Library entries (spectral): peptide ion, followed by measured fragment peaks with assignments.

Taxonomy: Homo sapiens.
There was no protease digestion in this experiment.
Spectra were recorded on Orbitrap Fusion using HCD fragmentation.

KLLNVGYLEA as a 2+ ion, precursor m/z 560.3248
86.096 : 100 immonium L/I
344.182 : 82
901.550 : 50 b8
319.111 : 48
201.087 : 47 y2-H2O
788.465 : 44 b7
515.801 : 38 b9++
136.076 : 34 immonium Y
227.103 : 31
129.102 : 31
84.081 : 27 immonium K-NH3
120.081 : 25
102.055 : 23 immonium E
460.190 : 22
432.196 : 22
118.086 : 21
84.044 : 21 immonium E-H2O
775.332 : 17
551.255 : 17
90.055 : 17 y1
229.118 : 16
199.108 : 16
219.098 : 16 y2
233.165 : 15
659.324 : 15
568.382 : 14 b5
821.404 : 14
157.134 : 14
343.234 : 13
243.134 : 13
185.129 : 13
625.403 : 12 b6
859.451 : 11
429.728 : 11
302.085 : 10
934.487 : 10
215.139 : 10
443.251 : 9
1030.592 : 9 b9
226.155 : 9
110.071 : 9
575.218 : 9
1002.431 : 8
550.753 : 8
858.446 : 8
355.271 : 8 b3
543.302 : 8
326.171 : 7
507.288 : 7 b9-NH3++
676.265 : 7
538.746 : 7
261.160 : 7
451.279 : 6 b8++
825.493 : 6
757.322 : 6
469.313 : 6 b4
501.801 : 6
415.169 : 6
199.181 : 6
132.102 : 6
332.182 : 6 y3
720.356 : 6
227.176 : 5
551.314 : 5 p-H2O++
Reliability: 0.99

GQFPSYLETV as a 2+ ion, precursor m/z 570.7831
86.096 : 100 immonium L/I
913.517 : 76
800.434 : 57
199.181 : 49
227.176 : 37
500.283 : 35
799.431 : 28
912.514 : 18
614.370 : 17
457.263 : 15
186.087 : 14 b2
613.367 : 13
219.134 : 13 y2
300.156 : 12
288.203 : 11
120.081 : 10 immonium F
129.102 : 9
743.412 : 8
640.412 : 8
171.113 : 8
84.081 : 8
118.086 : 7 y1
808.408 : 7 y7
84.044 : 6 immonium E-H2O
102.055 : 6 immonium E
136.076 : 6 immonium Y
922.431 : 6 b8
169.061 : 6 b2-NH3
1026.600 : 6
483.257 : 6
687.350 : 5
928.455 : 5
413.240 : 5
175.119 : 5
387.200 : 5
173.480 : 5
742.410 : 5
213.087 : 5
527.327 : 5
173.128 : 5
680.306 : 5 b6
201.124 : 5 y2-H2O
333.156 : 4 b3
686.347 : 4
639.409 : 4
340.260 : 4
352.162 : 4
526.324 : 4
110.071 : 4
370.172 : 4
243.134 : 4
185.092 : 4
790.399 : 4 y7-H2O
132.102 : 4
271.177 : 4
602.619 : 3
187.071 : 3
215.139 : 3
561.613 : 3
185.165 : 3
937.466 : 3 y8-H2O
461.261 : 3 y4
793.385 : 3 b7
456.762 : 3
Reliability: 0.99